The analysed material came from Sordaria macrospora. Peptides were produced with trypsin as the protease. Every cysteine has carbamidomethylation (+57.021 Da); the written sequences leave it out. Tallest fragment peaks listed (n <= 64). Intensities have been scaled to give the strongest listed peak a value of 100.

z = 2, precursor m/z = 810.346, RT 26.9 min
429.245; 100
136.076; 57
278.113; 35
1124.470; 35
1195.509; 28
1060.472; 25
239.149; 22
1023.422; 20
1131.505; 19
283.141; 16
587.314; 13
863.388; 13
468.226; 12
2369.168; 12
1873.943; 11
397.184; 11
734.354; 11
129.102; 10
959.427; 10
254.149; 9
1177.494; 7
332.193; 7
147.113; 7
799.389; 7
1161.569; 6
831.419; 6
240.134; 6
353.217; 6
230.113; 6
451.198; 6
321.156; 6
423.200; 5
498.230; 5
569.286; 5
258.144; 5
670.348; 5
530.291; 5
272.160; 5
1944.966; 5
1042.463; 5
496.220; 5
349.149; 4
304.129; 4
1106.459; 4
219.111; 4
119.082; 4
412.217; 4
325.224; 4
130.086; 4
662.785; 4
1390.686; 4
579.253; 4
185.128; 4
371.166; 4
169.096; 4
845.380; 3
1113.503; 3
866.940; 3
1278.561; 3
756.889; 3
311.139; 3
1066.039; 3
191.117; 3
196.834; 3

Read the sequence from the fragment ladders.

Precursor m/z 810.346 at 2+ works out to 1618.677 Da neutral mass.

The y-ion series, read from the C-terminus, with a start of 19.018 (water plus a proton):
y1 147.113: +128.095 = K
y3 332.193: +185.080 = possibly A + N, or G + Q
y4 429.245: +97.052 = P
y5 530.291: +101.046 = T
y6 587.314: +57.023 = G
y7 734.354: +147.040 = M(+15.99)
y8 863.388: +129.034 = E
y9 1023.422: +160.034 = C(+57.02)
y10 1124.470: +101.048 = T
y11 1195.509: +71.039 = A
Spacing between the final y ion and MH+: 424.18 = a gap, not read here

b ions, from the N-terminus, starting at a proton (1.007):
b 278.113: +277.106 = possibly N + Y
b 496.220: +218.107 = possibly A + F

b 278.113 plus y 1195.509 differs from the neutral mass plus two protons by 147.07 = F

The steps fix [277.106]FATCEM(+15.99)GTP[185.080]K, where a mass stands for residues that they leave open.

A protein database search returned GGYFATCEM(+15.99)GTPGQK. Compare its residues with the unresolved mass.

277.106 = GGY (calculated 277.106)
185.080 = GQ (calculated 185.080)
Peptide mass: 1618.676 Da (calculated).

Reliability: very strong, 99%
Peak assignments: y4 at 429.245, imm. Y at 136.076, b3 at 278.113, y10 at 1124.470, y11 at 1195.509, y10-64 at 1060.472, y9 at 1023.422, y11-64 at 1131.505, internal PGQ at 283.141, y6 at 587.314, y8 at 863.388, a5 at 468.226, y7 at 734.354, y1-18 at 129.102, y9-64 at 959.427, y11-18 at 1177.494, y3 at 332.193, y1 at 147.113, y8-64 at 799.389, y2-17 at 258.144, y7-64 at 670.348, y5 at 530.291, b5 at 496.220, y10-18 at 1106.459, internal FA at 219.111, y4-17 at 412.217, y1-17 at 130.086, y12-18(2+) at 662.785, b6-18 at 579.253, y8-18 at 845.380, internal YF at 311.139, internal FA-28 at 191.117